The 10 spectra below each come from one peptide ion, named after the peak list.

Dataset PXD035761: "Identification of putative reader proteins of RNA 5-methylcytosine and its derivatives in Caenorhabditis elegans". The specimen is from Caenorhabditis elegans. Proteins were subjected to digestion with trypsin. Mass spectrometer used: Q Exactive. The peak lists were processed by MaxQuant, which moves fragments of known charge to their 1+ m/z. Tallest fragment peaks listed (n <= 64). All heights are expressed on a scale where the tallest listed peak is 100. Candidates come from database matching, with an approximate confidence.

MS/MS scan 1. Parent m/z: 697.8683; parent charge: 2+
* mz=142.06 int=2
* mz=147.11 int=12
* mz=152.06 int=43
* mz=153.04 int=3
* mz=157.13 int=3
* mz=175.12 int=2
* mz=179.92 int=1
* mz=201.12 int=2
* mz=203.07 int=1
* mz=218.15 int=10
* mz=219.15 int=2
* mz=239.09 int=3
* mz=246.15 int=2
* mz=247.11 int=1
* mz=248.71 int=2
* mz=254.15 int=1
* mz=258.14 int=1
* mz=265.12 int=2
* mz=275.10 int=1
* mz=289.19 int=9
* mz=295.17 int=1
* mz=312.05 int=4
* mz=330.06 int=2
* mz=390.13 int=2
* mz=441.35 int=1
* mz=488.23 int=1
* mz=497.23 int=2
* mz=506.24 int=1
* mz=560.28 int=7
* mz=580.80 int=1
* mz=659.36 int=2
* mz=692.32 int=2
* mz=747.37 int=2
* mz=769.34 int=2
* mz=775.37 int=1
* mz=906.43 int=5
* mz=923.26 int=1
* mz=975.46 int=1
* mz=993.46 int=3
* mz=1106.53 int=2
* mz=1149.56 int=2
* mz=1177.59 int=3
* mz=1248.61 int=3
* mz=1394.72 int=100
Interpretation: ERGTSFLDSLAAK
Confidence in the match: 90%
Also possible: none close
PTMs: none | Elemental formula: C60H99N17O21 | Bond coverage: 5 of 12 | Protein match: J domain-containing protein (dnj-23, Q22751) | Protein's organism: Caenorhabditis elegans | Neutral mass: 1393.722 Da | Order not shown by the fragments: E1-D8
Peak annotations:
147.11	y1
218.15	y2
289.19	y3
906.43	b8
993.46	b9
497.23	b9^2
1106.53	b10
1177.59	b11
1248.61	b12
201.12	y2-NH3
975.46	b9-H2O
488.23	b9-H2O^2
1394.72	precursor

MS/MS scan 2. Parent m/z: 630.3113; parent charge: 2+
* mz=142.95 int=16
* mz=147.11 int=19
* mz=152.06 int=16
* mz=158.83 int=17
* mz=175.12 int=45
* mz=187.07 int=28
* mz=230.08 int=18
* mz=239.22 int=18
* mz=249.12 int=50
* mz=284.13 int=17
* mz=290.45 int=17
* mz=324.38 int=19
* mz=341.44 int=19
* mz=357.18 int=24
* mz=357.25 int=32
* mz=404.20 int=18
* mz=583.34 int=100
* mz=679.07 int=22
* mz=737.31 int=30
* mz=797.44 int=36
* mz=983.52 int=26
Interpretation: EFGEDVPEPLK
Confidence in the match: 99%
Also possible: none close
PTMs: none | Elemental formula: C57H86N12O20 | Bond coverage: 5 of 10 | Protein match: ARID domain-containing protein (let-526, J7SA49) | Protein's organism: Caenorhabditis elegans | Neutral mass: 1258.608 Da | Order not shown by the fragments: E1-F2, G3-E4, D5-V6, P7-E8, P9-L10
Peak annotations:
147.11	y1
357.25	y3
583.34	y5
797.44	y7
983.52	y9
249.12	a2
187.07	GE internal

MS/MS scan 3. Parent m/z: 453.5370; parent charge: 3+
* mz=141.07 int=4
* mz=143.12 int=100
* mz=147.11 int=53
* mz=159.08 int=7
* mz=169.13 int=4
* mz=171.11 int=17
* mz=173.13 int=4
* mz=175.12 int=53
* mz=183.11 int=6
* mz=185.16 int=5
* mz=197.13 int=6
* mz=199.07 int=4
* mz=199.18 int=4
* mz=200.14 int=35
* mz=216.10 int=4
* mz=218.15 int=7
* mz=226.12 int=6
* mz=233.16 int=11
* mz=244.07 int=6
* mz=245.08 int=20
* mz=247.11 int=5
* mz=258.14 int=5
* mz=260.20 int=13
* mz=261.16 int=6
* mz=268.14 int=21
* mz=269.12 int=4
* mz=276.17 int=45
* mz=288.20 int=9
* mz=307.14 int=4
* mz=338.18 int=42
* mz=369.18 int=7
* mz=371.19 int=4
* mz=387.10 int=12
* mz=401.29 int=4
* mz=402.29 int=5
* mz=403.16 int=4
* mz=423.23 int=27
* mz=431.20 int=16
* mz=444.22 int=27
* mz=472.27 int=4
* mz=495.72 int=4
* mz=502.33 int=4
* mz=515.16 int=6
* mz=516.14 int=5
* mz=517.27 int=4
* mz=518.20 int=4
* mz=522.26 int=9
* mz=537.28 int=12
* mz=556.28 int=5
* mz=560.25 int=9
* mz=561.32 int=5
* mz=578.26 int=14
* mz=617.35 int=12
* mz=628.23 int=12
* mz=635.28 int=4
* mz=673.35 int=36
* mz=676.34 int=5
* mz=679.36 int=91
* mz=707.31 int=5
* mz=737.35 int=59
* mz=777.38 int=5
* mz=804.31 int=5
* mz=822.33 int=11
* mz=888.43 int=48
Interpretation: ERYEEDNFTR
Confidence in the match: 99%
Also possible: none close
PTMs: none | Elemental formula: C57H83N17O22 | Bond coverage: 6 of 9 | Protein match: LiPid Depleted (lpd-2, Q8IG68) | Protein's organism: Caenorhabditis elegans | Neutral mass: 1357.589 Da | Order not shown by the fragments: E1-E4
Peak annotations:
175.12	y1
276.17	y2
423.23	y3
537.28	y4
578.26	b4
707.31	b5
822.33	b6
635.28	y5-NH3
268.14	b2-H2O
269.12	b2-NH3
431.20	b3-H2O
560.25	b4-H2O
804.31	b6-H2O

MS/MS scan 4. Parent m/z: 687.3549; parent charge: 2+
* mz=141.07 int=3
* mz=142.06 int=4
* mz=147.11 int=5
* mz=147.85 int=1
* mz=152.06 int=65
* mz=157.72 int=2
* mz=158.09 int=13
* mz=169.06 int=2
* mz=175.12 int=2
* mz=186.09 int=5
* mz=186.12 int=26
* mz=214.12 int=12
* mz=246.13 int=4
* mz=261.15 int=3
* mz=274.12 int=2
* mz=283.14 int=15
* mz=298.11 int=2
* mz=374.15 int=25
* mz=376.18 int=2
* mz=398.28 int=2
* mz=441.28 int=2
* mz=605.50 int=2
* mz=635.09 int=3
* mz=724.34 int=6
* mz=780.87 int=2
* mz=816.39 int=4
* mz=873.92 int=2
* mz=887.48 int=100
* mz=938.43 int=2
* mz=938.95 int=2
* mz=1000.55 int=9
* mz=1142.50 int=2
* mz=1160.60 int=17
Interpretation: NVC(+57.02)LPGMAIATAR
Confidence in the match: 90%
Also possible: none close
PTMs: carbamidomethylation on C3 | Elemental formula: C57H100N18O17S2 | Bond coverage: 4 of 12 | Protein match: Deoxyribonuclease TATDN2 (CELE_Y37H2A.1, Q9U2N7) | Protein's organism: Caenorhabditis elegans | Neutral mass: 1372.695 Da | Order not shown by the fragments: N1-V2, P5-A12
Peak annotations:
175.12	y1
887.48	y9
1000.55	y10
1160.60	y11
214.12	b2
374.15	b3
158.09	y1-NH3
186.12	a2
246.13	C(+57.02)L-CO internal
274.12	C(+57.02)L internal

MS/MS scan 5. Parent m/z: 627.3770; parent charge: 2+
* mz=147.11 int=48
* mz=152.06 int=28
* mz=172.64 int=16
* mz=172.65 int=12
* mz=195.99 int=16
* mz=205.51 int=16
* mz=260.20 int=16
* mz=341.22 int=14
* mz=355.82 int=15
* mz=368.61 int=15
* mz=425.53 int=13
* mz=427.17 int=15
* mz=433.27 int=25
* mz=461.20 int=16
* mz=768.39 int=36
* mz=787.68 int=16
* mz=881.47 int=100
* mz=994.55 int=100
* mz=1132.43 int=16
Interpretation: (+42.01)-MMRPPIILLK
Confidence in the match: 99%
Also possible: none close
PTMs: acetylation on the N-terminus | Elemental formula: C58H104N14O12S2 | Bond coverage: 5 of 9 | Protein match: T-complex protein 1 subunit eta (cct-7, Q9TZS5) | Protein's organism: Caenorhabditis elegans | Neutral mass: 1252.739 Da | Order not shown by the fragments: M1-R3, P4-I6
Peak annotations:
147.11	y1
260.20	y2
461.20	b3
768.39	b6
881.47	b7
994.55	b8

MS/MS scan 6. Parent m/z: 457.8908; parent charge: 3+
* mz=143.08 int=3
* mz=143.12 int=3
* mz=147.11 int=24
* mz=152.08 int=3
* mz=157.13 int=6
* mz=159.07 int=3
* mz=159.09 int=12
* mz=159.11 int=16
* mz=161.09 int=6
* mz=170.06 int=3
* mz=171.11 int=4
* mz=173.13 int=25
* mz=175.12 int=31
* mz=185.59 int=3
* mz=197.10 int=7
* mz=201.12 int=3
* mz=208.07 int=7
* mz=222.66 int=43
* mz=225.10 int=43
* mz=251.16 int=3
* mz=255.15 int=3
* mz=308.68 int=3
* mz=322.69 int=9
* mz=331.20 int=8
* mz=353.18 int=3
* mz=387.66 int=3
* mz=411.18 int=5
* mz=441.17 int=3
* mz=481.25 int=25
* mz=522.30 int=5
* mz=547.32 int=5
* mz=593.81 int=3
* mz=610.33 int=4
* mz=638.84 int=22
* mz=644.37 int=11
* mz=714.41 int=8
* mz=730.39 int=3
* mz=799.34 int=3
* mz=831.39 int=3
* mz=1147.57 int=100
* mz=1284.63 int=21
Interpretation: SHWLC(+57.02)EDLRR
Confidence in the match: 99%
Also possible: none close
PTMs: carbamidomethylation on C5 | Elemental formula: C58H90N20O17S | Bond coverage: 5 of 9 | Protein match: Kinesin-like protein klp-19 (klp-19, O45935) | Protein's organism: Caenorhabditis elegans | Neutral mass: 1370.651 Da | Order not shown by the fragments: L4-D7, L8-R9
Peak annotations:
175.12	y1
222.66	y3^2
481.25	y7^2
1147.57	y8
1284.63	y9
225.10	b2
411.18	b3
197.10	a2
159.09	imm(W)

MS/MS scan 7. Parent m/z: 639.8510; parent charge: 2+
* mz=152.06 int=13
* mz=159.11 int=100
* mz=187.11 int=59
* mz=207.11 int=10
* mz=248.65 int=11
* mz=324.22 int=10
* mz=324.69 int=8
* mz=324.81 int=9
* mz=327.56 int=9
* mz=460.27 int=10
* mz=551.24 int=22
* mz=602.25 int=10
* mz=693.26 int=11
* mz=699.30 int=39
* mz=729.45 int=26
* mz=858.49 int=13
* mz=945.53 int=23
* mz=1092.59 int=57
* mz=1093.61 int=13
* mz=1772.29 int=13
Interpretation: SVFSEGVIAIEK
Confidence in the match: 90%
Also possible: none close
PTMs: none | Elemental formula: C58H95N13O19 | Bond coverage: 4 of 11 | Protein match: DNA-directed RNA polymerases I and III subunit RPAC1 (rpac-40, Q9UAY9) | Protein's organism: Caenorhabditis elegans | Neutral mass: 1277.687 Da | Order not shown by the fragments: S1-V2, F3-S4, G6-I8, A9-K12
Peak annotations:
460.27	y4
729.45	y7
858.49	y8
1092.59	y10
187.11	b2
159.11	a2

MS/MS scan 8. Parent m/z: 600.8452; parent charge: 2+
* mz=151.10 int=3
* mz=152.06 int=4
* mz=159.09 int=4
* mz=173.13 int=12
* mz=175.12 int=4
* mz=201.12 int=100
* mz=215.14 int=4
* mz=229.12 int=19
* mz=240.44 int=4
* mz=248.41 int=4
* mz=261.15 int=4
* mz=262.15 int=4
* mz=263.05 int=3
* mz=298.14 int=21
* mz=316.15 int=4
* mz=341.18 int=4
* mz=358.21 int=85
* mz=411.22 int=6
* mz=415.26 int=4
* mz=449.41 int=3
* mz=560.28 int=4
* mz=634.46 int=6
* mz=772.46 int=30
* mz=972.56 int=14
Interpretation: DISITSIIPNK
Confidence in the match: 99%
Also possible: none close
PTMs: none | Elemental formula: C53H93N13O18 | Bond coverage: 5 of 10 | Protein match: E3 ubiquitin-protein ligase RBBP6 (rbpl-1, O62235) | Protein's organism: Caenorhabditis elegans | Neutral mass: 1199.676 Da | Order not shown by the fragments: D1-I2, T5-I8, N10-K11
Peak annotations:
261.15	y2
358.21	y3
772.46	y7
972.56	y9
229.12	b2
316.15	b3
341.18	y3-NH3
298.14	b3-H2O
411.22	b4-H2O
201.12	a2
215.14	IT internal
415.26	ISIT internal

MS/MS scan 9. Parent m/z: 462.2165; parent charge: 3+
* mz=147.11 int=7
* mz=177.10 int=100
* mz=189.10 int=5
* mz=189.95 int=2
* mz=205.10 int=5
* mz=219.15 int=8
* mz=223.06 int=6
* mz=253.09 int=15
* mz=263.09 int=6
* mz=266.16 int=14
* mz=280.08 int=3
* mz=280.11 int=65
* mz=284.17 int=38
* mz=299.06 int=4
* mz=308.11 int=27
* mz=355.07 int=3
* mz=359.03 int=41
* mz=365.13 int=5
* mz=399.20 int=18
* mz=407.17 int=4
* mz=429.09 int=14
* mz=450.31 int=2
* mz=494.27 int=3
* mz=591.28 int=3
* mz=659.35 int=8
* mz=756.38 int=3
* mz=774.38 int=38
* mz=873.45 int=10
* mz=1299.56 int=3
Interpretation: GFC(+57.02)FVDFIDHK
Confidence in the match: 99%
Also possible: none close
PTMs: carbamidomethylation on C3 | Elemental formula: C65H89N15O17S | Bond coverage: 8 of 10 | Protein match: RRM domain-containing protein (hrpr-1, Q9NLD1) | Protein's organism: Caenorhabditis elegans | Neutral mass: 1383.628 Da | Order not shown by the fragments: G1-F2, F7-I8
Peak annotations:
147.11	y1
284.17	y2
399.20	y3
659.35	y5
774.38	y6
873.45	y7
205.10	b2
365.13	b3
266.16	y2-H2O
494.27	y4-H2O
177.10	a2
253.09	DH internal
280.11	FC(+57.02)-CO internal
308.11	FC(+57.02) internal
407.17	C(+57.02)FV internal

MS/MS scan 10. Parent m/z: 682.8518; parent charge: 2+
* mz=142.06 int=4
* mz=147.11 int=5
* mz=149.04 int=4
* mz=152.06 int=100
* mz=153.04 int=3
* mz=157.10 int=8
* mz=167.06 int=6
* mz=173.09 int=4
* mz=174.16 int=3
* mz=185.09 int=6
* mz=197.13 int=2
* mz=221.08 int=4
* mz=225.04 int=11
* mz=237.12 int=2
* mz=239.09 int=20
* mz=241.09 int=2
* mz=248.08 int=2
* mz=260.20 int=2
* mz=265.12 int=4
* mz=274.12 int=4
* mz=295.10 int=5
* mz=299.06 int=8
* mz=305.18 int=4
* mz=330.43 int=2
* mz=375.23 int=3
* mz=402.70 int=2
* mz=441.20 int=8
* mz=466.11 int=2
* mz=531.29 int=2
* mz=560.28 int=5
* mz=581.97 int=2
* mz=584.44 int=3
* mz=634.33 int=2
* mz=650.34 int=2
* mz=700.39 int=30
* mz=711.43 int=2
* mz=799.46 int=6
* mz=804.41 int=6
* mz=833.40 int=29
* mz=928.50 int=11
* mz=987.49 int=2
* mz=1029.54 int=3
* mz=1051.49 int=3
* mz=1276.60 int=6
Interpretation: ATYTEVPVEDLK
Confidence in the match: 99%
Also possible: none close
PTMs: none | Elemental formula: C61H97N13O22 | Bond coverage: 8 of 11 | Protein match: Major facilitator superfamily (MFS) profile domain-containing protein (C35A5.3, Q18472) | Protein's organism: Caenorhabditis elegans | Neutral mass: 1363.689 Da | Order not shown by the fragments: A1-T2, P7-E9
Peak annotations:
147.11	y1
260.20	y2
375.23	y3
700.39	y6
799.46	y7
928.50	y8
1029.54	y9
173.09	b2